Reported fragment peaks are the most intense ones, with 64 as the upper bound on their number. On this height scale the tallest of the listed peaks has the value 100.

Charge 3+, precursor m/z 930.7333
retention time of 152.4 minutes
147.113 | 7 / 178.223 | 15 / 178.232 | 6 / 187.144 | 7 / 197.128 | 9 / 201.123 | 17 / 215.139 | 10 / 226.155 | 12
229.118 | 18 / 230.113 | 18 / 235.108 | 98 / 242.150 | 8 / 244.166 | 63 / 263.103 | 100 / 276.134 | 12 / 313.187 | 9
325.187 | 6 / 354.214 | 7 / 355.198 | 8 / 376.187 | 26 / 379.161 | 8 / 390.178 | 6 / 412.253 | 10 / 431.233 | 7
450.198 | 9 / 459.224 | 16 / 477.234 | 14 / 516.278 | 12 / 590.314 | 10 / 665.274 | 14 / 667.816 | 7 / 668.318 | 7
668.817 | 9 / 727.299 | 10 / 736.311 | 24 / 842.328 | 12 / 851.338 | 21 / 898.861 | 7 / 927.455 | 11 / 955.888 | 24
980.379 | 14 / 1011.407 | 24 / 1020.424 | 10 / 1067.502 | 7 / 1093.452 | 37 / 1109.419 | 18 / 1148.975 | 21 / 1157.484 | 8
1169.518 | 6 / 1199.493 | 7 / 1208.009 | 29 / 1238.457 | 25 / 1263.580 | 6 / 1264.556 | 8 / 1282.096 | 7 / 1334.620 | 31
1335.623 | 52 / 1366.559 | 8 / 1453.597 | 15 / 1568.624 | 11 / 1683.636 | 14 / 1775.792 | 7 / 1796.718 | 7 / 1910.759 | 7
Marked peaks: 147.113 -> y1+ +K | 244.166 -> y2+ +P | 516.278 -> y5+ +GSQ | 665.274 -> y6+ +C[+45.9877] | 736.311 -> y7+ +A | 851.338 -> y8+ +D | 980.379 -> y9+ +E | 1109.419 -> y10+ +E | 1238.457 -> y11+ +E | 1366.559 -> y12+ +K | 1453.597 -> y13+ +S | 727.299 -> y13++ | 1568.624 -> y14+ +D | 1683.636 -> y15+ +D | 842.328 -> y15++ | 1796.718 -> y16+ +L | 898.861 -> y16++ | 1910.759 -> y17+ +N | 955.888 -> y17++ | 1093.452 -> y19++ +FQ | 1157.484 -> y20++ +Q | 1208.009 -> y21++ +T | 1264.556 -> y22++ +L | 263.103 -> b2+ +DF | 376.187 -> b3+ +L | 477.234 -> b4+ +T | 226.155 -> y2-H2O+ | 354.214 -> y3-H2O+ | 355.198 -> y3-NH3+ | 1011.407 -> y18-NH3++ | 1148.975 -> y20-NH3++ | 1199.493 -> y21-NH3++ | 459.224 -> b4-H2O+ | 235.108 -> a2+ | 187.144 -> int. LT-CO | 197.128 -> int. LT-H2O | 201.123 -> int. LD-CO | 215.139 -> int. LT | 229.118 -> int. LD | 230.113 -> int. TQ | 276.134 -> int. QF | 390.178 -> int. FQN
Candidate: DFLTQFQNLDDSKEEEDAC[+45.9877]GSQPK [very strong]
Modified residues: methylthio (MMTS) blocking on C19; Chemical formula: C116H176N30O46S2; Precursor mass error: -0.6 ppm; Bond coverage: 19 of 23; Taxon: Mus musculus; Residues the ladder does not order: D1-F2, F6-Q7, G20-Q22

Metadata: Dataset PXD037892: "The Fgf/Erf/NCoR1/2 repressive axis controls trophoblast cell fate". The sample analysed here came from Mus musculus. Sample conditions: strain: TSGFP trophoblast stem cell line; material: trophoblast stem cells; genotype: Tbl1x-3xFlag overexpression; treatment: PD0325901; dose: 3 µM; extract: anti-FLAG co-immunoprecipitation of nuclear extract, on-bead digest; method: Orbitrap Fusion Lumos. Protease for the digest: trypsin. Precursors were fragmented using HCD.